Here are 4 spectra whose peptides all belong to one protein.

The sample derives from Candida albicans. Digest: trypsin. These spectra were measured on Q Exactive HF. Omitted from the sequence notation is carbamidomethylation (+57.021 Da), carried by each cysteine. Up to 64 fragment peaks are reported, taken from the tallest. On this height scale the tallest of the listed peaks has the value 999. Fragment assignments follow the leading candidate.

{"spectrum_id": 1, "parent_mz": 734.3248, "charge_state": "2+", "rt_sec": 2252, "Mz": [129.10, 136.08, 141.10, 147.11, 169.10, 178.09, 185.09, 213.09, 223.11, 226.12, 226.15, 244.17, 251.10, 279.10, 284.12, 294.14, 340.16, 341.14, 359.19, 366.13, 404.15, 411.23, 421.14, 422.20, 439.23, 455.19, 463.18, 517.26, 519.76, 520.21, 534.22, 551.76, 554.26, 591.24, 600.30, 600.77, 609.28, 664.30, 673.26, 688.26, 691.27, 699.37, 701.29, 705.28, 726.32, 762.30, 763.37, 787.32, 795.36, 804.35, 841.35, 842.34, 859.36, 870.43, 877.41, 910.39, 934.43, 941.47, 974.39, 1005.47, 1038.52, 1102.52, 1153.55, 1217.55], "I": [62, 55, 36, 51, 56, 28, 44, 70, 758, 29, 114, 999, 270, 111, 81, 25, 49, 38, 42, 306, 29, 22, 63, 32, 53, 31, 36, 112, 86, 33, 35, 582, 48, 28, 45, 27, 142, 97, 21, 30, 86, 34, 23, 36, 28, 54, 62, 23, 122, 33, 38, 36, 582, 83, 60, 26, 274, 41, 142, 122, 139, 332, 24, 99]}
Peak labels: 129.10 = y(1)-H2O, 136.08 = Y immonium, 141.10 = int. PA-CO, 147.11 = y(1), 169.10 = int. PA, 185.09 = int. DP-CO, 213.09 = int. DP, 223.11 = a(2), 226.12 = int. PAG, 226.15 = y(2)-H2O, 244.17 = y(2), 251.10 = b(2), 279.10 = int. YD, 284.12 = int. DPA, 340.16 = int. PAGN, 341.14 = int. DPAG, 359.19 = y(3), 366.13 = b(3), 421.14 = int. M[Oxidation]GTD, 439.23 = int. PAGNV, 463.18 = b(4), 517.26 = y(5), 519.76 = y(11)-CH4SO++, 534.22 = b(5), 551.76 = y(11)++, 591.24 = b(6), 600.30 = y(6)-CH4SO, 600.77 = y(12)-NH3++, 609.28 = y(12)++, 664.30 = y(6), 688.26 = b(7)-NH3, 699.37 = y(7)-CH4SO, 705.28 = b(7), 763.37 = y(7), 787.32 = b(8)-NH3, 804.35 = b(8), 870.43 = y(9)-CH4SO, 877.41 = y(8), 934.43 = y(9), 941.47 = y(10)-CH4SO, 1005.47 = y(10), 1038.52 = y(11)-CH4SO, 1102.52 = y(11), 1153.55 = y(12)-CH4SO, 1217.55 = y(12)
Top hit: SYDPAGNVM[Oxidation]GTDPK
Certainty: 99%

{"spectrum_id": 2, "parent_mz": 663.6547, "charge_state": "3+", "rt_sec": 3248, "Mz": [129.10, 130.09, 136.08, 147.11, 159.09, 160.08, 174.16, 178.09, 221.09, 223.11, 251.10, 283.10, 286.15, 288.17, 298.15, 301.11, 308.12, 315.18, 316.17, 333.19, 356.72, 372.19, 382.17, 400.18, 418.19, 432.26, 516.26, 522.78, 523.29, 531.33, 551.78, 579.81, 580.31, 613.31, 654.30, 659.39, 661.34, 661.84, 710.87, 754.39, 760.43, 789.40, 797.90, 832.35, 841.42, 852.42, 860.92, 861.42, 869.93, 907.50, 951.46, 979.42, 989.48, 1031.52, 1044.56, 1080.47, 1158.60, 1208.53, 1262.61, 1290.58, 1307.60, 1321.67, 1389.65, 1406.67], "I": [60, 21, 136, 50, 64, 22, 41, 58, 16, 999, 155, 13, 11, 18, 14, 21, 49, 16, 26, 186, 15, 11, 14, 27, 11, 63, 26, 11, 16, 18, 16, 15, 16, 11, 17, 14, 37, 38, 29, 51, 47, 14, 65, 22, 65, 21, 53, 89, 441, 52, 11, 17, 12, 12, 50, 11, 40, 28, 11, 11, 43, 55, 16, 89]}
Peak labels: 129.10 = y(1)-H2O, 130.09 = y(1)-NH3, 136.08 = Y immonium, 147.11 = y(1), 159.09 = W immonium, 221.09 = int. YG, 223.11 = a(2), 251.10 = b(2), 286.15 = int. VW, 308.12 = b(3), 315.18 = y(2)-H2O, 316.17 = y(2)-NH3, 333.19 = y(2), 432.26 = y(3), 522.78 = y(8)++, 531.33 = y(4), 579.81 = y(9)++, 580.31 = y(9)++ 13C, 659.39 = y(5), 661.34 = y(10)++, 661.84 = y(10)++ 13C, 710.87 = y(11)++, 754.39 = y(12)++, 760.43 = y(6), 789.40 = y(13)-NH3++, 797.90 = y(13)++, 841.42 = y(14)++, 860.92 = y(15)-H2O++, 861.42 = y(15)-NH3++, 869.93 = y(15)++, 907.50 = y(7), 951.46 = y(16)++, 1044.56 = y(8), 1158.60 = y(9), 1321.67 = y(10)
Top hit: SYGSSSVYNHFTQVVWK
Certainty: 99%

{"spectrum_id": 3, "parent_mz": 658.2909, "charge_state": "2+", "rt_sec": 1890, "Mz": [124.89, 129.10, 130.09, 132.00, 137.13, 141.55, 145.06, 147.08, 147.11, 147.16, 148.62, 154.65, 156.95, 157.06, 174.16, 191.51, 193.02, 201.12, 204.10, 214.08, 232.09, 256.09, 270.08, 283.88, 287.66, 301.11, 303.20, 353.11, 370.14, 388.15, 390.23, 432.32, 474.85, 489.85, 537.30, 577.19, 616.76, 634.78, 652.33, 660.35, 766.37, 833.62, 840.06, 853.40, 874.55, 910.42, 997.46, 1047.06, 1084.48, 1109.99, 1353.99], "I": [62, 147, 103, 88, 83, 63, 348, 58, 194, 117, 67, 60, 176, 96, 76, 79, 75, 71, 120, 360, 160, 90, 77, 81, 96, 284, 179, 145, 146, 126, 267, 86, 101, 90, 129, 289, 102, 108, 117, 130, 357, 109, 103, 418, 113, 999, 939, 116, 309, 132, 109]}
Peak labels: 129.10 = y(1)-H2O, 130.09 = y(1)-NH3, 145.06 = b(2), 147.11 = y(1), 204.10 = a(3), 214.08 = b(3)-H2O, 232.09 = b(3), 301.11 = b(4)-H2O, 303.20 = y(3), 388.15 = b(5)-H2O, 390.23 = y(4), 537.30 = y(5), 652.33 = y(6), 766.37 = y(7), 853.40 = y(8), 910.42 = y(9), 997.46 = y(10), 1084.48 = y(11)
Top hit: SGSSSGSNDFSGVK
Certainty: 99%

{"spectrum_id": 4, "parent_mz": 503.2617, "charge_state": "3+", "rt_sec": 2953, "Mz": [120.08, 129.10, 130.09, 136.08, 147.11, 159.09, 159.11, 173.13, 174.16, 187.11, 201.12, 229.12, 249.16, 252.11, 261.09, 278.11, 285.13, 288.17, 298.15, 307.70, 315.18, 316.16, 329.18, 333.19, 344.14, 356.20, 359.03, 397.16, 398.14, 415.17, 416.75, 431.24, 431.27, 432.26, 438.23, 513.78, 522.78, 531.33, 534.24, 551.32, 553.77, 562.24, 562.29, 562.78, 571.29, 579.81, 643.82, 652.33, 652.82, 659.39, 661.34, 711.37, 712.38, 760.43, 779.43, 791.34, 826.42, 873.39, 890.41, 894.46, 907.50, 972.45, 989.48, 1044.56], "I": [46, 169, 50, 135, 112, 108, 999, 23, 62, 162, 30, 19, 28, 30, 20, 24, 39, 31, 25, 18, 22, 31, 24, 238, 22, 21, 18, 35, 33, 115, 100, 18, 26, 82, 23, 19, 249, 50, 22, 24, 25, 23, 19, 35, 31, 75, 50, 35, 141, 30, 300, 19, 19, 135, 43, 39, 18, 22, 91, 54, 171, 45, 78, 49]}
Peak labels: 120.08 = F immonium, 129.10 = y(1)-H2O, 130.09 = y(1)-NH3, 136.08 = Y immonium, 147.11 = y(1), 159.09 = W immonium, 159.11 = a(2), 187.11 = b(2), 252.11 = int. NH, 278.11 = int. YN, 285.13 = int. HF, 315.18 = y(2)-H2O, 316.16 = y(2)-NH3, 329.18 = int. TQV, 333.19 = y(2), 415.17 = int. YNH, 432.26 = y(3), 513.78 = y(8)-H2O++, 522.78 = y(8)++, 531.33 = y(4), 562.24 = int. YNHF, 571.29 = y(9)-NH3++, 579.81 = y(9)++, 652.33 = y(10)-H2O++, 652.82 = y(10)-NH3++, 659.39 = y(5), 661.34 = y(10)++, 760.43 = y(6), 907.50 = y(7), 1044.56 = y(8)
Top hit: SVYNHFTQVVWK
Certainty: 99%

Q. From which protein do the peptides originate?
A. Secreted protein RBT4 (RBT4, Q5AB48).

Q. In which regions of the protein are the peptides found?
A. SGSSSGSNDFSGVK (194-207), SYGSSSVYNHFTQVVWK (291-307), SVYNHFTQVVWK (296-307), SYDPAGNVMGTDPK (331-344).

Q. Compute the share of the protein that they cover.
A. Coverage 13% (45/358 residues).